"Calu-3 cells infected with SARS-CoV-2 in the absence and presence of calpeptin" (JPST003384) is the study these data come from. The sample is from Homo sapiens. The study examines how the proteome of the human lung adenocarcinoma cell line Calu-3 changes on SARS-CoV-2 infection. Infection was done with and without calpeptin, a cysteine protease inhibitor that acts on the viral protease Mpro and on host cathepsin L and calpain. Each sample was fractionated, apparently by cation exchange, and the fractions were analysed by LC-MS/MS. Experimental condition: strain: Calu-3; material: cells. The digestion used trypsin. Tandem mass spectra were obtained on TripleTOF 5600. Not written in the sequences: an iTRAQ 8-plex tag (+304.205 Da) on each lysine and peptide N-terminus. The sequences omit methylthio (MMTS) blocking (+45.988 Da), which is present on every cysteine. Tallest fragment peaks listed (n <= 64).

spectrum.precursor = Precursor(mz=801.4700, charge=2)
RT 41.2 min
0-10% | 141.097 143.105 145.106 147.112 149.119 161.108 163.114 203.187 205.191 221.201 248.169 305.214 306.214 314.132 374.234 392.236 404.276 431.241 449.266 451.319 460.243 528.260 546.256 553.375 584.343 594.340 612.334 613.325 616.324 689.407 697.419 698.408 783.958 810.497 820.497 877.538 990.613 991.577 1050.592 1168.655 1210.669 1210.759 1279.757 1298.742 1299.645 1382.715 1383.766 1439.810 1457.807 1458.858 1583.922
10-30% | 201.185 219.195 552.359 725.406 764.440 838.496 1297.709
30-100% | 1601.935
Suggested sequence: SGYLLPDTK (confidence 99%)
Modified residues: only the fixed ones; Chemical formula: C59[13C]14H120N16[15N]2O21; Error: -2.0 ppm; Share of listed intensity explained: 60%; Bonds covered: 6 of 8; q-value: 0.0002; Species: Homo sapiens
Marked peaks:
1601.935 → precursor
764.440 → y4
838.496 → b5
552.359 → y2
725.406 → b4
612.334 → b3
451.319 → y1
449.266 → b2
305.214 → tag ion
1050.592 → b7
697.419 → a4
877.538 → y5
990.613 → y6
584.343 → a3
314.132 → internal-PDT
820.497 → b5-H2O
810.497 → a5